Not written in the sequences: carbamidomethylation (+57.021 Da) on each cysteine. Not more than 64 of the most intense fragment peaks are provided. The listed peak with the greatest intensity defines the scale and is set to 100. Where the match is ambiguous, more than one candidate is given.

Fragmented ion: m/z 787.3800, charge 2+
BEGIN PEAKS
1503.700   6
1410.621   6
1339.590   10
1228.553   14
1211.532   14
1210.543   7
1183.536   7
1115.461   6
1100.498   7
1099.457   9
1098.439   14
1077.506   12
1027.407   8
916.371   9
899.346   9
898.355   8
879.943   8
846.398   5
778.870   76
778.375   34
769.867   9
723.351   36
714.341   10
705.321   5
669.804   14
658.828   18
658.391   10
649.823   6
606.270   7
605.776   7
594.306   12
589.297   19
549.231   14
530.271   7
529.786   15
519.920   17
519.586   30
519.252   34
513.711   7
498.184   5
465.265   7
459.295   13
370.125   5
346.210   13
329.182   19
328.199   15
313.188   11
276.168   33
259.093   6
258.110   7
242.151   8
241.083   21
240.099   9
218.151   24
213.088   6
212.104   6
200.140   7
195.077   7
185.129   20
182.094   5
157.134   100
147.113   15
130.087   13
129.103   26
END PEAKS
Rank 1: QEEEERDQALQAK
ID confidence: 99%
PTMs: none; Precursor mass error: +4.7 ppm; Explained intensity: 76%; Bonds covered: 10 of 12; Organism: Homo sapiens; Residues the ladder does not order: R6-D7, Q8-A9
Assigned peaks:
BEGIN PEAKS
1503.700   6 = ?
1410.621   6 = b12-NH3
1339.590   10 = b11-NH3
1228.553   14 = b10
1211.532   14 = b10-NH3
1210.543   7 = b10-H2O
1183.536   7 = ?
1115.461   6 = b9
1100.498   7 = ?
1099.457   9 = ?
1098.439   14 = b9-NH3
1077.506   12 = ?
1027.407   8 = b8-NH3
916.371   9 = b7
899.346   9 = b7-NH3
898.355   8 = b7-H2O
879.943   8 = ?
846.398   5 = ?
778.870   76 = p-NH3++
778.375   34 = p-H2O++
769.867   9 = ?
723.351   36 = y12++
714.341   10 = y12-H2O++
705.321   5 = b12-H2O++
669.804   14 = b11-H2O++
658.828   18 = y11++
658.391   10 = y6
649.823   6 = y11-H2O++
606.270   7 = b10-NH3++
605.776   7 = b10-H2O++
594.306   12 = y10++
589.297   19 = ?
549.231   14 = b9-H2O++
530.271   7 = ?
529.786   15 = y9++
519.920   17 = ?
519.586   30 = ?
519.252   34 = ?
513.711   7 = b8-H2O++
498.184   5 = b4-H2O
465.265   7 = y8++
459.295   13 = y4
370.125   5 = b3-NH3
346.210   13 = y3
329.182   19 = y3-NH3
328.199   15 = y3-H2O
313.188   11 = int(QAL)
276.168   33 = ?
259.093   6 = int(EE)
258.110   7 = b2
242.151   8 = int(LQ)
241.083   21 = b2-NH3
240.099   9 = b2-H2O
218.151   24 = y2
213.088   6 = ?
212.104   6 = ?
200.140   7 = y2-H2O
195.077   7 = ?
185.129   20 = int(AL)
182.094   5 = ?
157.134   100 = int(AL-CO)
147.113   15 = y1
130.087   13 = y1-NH3
129.103   26 = y1-H2O
END PEAKS

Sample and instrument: Sample organism: Homo sapiens. Precursors were fragmented using HCD.